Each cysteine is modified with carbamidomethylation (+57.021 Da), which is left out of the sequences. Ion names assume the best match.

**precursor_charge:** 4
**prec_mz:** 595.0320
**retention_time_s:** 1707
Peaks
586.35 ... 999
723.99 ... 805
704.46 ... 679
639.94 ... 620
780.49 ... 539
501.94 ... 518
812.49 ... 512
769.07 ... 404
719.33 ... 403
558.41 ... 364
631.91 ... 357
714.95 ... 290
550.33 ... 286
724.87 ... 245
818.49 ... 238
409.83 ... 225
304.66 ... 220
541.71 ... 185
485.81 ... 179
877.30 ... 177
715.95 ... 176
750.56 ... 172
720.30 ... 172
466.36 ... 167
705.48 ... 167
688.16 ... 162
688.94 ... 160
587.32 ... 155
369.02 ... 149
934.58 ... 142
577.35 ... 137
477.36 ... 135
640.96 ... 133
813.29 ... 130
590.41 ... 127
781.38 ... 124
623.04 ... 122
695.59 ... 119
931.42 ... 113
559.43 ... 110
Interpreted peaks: 590.41 (y_5) | 719.33 (y_6 +E) | 818.49 (y_7 +V) | 409.83 (y_7++) | 931.42 (y_8 +L) | 466.36 (y_8++) | 501.94 (y_9++ +A) | 558.41 (y_10++ +L) | 639.94 (y_11++ +Y) | 704.46 (y_12++ +E) | 769.07 (y_13++ +E) | 812.49 (y_14++ +S) | 877.30 (y_15++ +E) | 934.58 (y_16++ +D) | 750.56 (y_19+++ +DHE) | 485.81 (b_8++) | 550.33 (b_9++ +E) | 631.91 (b_10++ +Y) | 688.16 (b_11++ +L) | 723.99 (b_12++ +A) | 780.49 (b_13++ +L) | 714.95 (b_12-H2O++) | 720.30 (y_6 M+1)
Proposed sequence: KDHEDESEEYLALVEDAKEK
Match confidence: 0.99
Modifications: none
Chemical formula: C101H157N25O41
Mass error: +0.8 ppm
Intensity explained: 69%
Bond coverage: 13 of 19
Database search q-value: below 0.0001
Measured neutral mass: 2376.099 Da

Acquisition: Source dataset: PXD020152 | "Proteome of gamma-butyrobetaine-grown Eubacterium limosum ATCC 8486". The biological source of the sample is Eubacterium limosum. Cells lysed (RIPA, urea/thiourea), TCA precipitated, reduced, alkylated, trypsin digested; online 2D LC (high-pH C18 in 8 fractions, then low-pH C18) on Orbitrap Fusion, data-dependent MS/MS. Sample conditions: strain: ATCC 8486; genome: CP019962.1; material: cells; treatment: gamma-butyrobetaine as growth substrate; dose: 50 mM; medium: defined anaerobic low salt medium. Proteolysis was carried out with trypsin. Instrument: Orbitrap Fusion. The fragment scans are low resolution (about ±0.5 m/z).